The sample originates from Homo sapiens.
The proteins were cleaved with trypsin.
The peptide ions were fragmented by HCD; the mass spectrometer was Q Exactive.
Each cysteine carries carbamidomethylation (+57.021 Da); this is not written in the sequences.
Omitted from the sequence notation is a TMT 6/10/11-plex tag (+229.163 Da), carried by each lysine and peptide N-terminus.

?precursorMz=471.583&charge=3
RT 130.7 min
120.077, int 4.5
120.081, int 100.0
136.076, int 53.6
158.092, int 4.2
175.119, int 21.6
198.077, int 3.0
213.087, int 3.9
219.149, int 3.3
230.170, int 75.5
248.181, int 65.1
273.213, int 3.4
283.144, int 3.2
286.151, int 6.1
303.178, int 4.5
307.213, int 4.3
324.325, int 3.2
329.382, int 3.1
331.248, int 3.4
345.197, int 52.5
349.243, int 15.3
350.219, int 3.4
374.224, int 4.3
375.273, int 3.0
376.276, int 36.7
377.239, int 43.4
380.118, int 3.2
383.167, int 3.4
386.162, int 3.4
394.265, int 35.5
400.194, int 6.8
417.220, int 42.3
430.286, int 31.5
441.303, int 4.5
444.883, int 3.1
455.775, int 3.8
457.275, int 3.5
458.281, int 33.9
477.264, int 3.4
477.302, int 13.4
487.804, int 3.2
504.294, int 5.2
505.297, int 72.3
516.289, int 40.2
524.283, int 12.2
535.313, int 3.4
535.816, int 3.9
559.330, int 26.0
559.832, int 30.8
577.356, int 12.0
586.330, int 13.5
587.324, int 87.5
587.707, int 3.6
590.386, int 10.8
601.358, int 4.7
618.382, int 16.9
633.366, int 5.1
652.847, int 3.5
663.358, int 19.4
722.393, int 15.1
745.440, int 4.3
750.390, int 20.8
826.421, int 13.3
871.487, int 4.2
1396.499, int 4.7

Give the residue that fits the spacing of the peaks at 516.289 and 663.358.
The gap amounts to 147.069; the matching residue is phenylalanine (F) at residue mass 147.068.

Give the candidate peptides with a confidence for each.
1. DIEYFVNQR, very strong, 99%

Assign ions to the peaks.
immonium F 120.081 | immonium Y 136.076 | y1-NH3 158.092 | y1 175.119 | cleaved tag 230.170 | y2-NH3 286.151 | y2 303.178 | b1 345.197 | y3-NH3 400.194 | y3 417.220 | a2 430.286 | b2 458.281 | y4 516.289 | a3 559.330 | b3 587.324 | y5 663.358 | a4 722.393 | b4 750.390 | y6 826.421